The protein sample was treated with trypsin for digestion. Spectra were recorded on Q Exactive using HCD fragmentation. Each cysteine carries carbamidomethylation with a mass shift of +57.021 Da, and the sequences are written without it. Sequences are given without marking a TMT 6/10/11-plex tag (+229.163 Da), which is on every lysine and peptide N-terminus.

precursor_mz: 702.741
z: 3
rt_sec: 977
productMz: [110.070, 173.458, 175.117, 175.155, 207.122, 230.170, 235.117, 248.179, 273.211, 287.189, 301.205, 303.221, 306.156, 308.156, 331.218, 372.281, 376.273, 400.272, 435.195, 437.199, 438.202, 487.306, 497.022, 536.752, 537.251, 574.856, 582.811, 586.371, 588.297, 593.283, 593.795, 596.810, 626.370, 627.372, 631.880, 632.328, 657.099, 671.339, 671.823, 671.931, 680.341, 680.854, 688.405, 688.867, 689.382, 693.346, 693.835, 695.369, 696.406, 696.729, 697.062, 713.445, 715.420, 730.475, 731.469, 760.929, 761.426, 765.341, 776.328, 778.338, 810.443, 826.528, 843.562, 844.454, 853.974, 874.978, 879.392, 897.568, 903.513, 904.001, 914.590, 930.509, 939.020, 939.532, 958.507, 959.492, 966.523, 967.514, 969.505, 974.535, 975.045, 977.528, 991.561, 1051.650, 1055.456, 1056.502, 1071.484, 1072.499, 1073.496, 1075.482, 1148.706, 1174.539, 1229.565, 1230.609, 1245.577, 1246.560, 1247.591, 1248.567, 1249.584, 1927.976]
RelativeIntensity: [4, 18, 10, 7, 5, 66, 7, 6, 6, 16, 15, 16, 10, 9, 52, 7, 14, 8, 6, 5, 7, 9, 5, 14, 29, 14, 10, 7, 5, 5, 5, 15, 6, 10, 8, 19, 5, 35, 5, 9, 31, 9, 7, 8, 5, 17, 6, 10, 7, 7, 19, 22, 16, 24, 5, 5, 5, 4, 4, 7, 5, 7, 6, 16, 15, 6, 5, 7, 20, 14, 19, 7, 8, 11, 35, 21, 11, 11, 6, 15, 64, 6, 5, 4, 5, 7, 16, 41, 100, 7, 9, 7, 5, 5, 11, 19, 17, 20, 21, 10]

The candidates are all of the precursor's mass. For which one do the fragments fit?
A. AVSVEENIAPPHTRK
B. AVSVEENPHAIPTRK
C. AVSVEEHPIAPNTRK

Chosen: B (AVSVEENPHAIPTRK). Matched ions (b and y): 16 for A, 23 for B and 13 for C.

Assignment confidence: 99%
Assigned peaks:
y1: 376.27
y4: 730.48
y5: 843.56
y6: 914.59
y7: 1051.65
y8: 1148.71
y8²⁺: 574.86
y9²⁺: 631.88
y10²⁺: 696.41
y11²⁺: 760.93
y12²⁺: 810.44
y13²⁺: 853.97
y14²⁺: 903.51
b1: 301.21
b2: 400.27
b3: 487.31
b4: 586.37
b5: 715.42
b6: 844.45
b7: 958.51
b9²⁺: 596.81
b10²⁺: 632.33
b11²⁺: 688.87
y4-NH3: 713.45
y5-NH3: 826.53
y6-NH3: 897.57
b9-NH3²⁺: 588.30
a1: 273.21
a2: 372.28
a7: 930.51
prec-H2O³⁺: 696.73
prec-NH3³⁺: 697.06
internal-PHA: 306.16
H immonium: 110.07
whole tag: 230.17
y11²⁺ M+1: 761.43